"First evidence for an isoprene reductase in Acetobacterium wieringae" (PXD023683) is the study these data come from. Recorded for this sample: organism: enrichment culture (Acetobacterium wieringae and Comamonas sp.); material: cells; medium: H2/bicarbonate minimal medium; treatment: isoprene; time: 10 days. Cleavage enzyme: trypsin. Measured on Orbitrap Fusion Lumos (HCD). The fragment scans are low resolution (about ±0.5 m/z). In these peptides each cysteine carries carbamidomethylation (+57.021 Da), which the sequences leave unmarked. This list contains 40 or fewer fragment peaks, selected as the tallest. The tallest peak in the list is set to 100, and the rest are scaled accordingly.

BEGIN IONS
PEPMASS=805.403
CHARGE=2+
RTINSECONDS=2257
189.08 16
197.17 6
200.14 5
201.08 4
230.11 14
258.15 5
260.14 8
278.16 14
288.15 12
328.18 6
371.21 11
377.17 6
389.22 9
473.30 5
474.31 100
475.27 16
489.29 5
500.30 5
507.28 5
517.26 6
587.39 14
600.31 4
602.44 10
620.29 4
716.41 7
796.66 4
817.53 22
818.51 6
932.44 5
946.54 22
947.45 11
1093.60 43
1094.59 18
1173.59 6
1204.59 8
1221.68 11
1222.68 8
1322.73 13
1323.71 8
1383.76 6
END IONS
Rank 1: MGVTQFETEIPVMK - 99%
Modifications: none
Calculated mass: 1608.7892 Da
Bond coverage: 11 of 13
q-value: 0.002
Precursor neutral mass: 1608.791 Da
Specificity: one end was not made by the enzyme
Identified fragments:
189.08: b2+
278.16: y2+
288.15: b3+
371.21: b4-H2O+
377.17: y3+
389.22: b4+
474.31: y4+
475.27: y4+ isotope
489.29: a5+
500.30: b5-NH3+
517.26: b5+
587.39: y5+
602.44: y10-H2O++
716.41: y6+
796.66: precursor-H2O++
817.53: y7+
818.51: y7+ isotope
946.54: y8+
947.45: y8+ isotope
1093.60: y9+
1094.59: y9+ isotope
1204.59: y10-NH3+
1221.68: y10+
1222.68: y10+ isotope
1322.73: y11+
1323.71: y11+ isotope